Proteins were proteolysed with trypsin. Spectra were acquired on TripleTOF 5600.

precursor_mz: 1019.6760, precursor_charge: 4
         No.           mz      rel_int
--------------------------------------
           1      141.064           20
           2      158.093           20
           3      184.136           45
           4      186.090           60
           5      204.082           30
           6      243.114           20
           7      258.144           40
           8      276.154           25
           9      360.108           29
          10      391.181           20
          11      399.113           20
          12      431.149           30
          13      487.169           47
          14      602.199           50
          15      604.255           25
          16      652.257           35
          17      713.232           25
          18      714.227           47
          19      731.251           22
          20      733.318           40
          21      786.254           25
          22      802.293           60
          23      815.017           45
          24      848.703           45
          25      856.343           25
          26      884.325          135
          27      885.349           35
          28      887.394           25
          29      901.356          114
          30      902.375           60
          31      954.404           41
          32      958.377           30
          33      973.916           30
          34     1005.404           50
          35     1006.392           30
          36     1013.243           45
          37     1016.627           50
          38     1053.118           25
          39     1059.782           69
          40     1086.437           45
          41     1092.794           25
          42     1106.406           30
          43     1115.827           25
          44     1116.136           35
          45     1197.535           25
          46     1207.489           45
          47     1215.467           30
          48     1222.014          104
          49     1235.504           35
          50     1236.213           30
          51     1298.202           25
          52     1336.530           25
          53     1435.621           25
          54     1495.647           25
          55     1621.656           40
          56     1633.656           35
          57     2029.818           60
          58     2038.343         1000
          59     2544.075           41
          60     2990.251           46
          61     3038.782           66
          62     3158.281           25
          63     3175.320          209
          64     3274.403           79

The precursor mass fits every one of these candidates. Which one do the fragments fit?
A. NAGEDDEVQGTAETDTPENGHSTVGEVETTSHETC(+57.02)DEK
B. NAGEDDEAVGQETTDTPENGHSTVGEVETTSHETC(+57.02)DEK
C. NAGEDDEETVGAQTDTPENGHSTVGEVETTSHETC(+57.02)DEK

Candidate B: NAGEDDEAVGQETTDTPENGHSTVGEVETTSHETC(+57.02)DEK. Matches (b and y ions) = 23 for A, 32 for B and 22 for C.

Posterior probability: 99%
Ion assignments:
m/z 158.09: a2
m/z 186.09: b2
m/z 243.11: b3
m/z 258.14: y2-H2O
m/z 276.15: y2
m/z 391.18: y3
m/z 487.17: b5
m/z 602.20: b6
m/z 604.26: y10 2+
m/z 652.26: y5
m/z 713.23: b7-H2O
m/z 714.23: b7-NH3
m/z 731.25: b7
m/z 802.29: b8
m/z 815.02: y22 3+
m/z 848.70: y23 3+
m/z 884.33: b9-NH3
m/z 901.36: b9
m/z 902.38: y16-H2O 2+
m/z 954.40: y26 3+
m/z 958.38: b10
m/z 1005.40: y8
m/z 1086.44: b11
m/z 1115.83: y31 3+
m/z 1207.49: y10
m/z 1215.47: b12
m/z 1222.01: y22 2+
m/z 1235.50: y34 3+
m/z 1336.53: y11
m/z 1435.62: y12
m/z 1495.65: y27 2+
m/z 1621.66: y14
m/z 1633.66: b16
m/z 2038.34: precursor 2+
m/z 2544.08: y23
m/z 2990.25: y27
m/z 3158.28: b31
m/z 3175.32: y29
m/z 3274.40: y30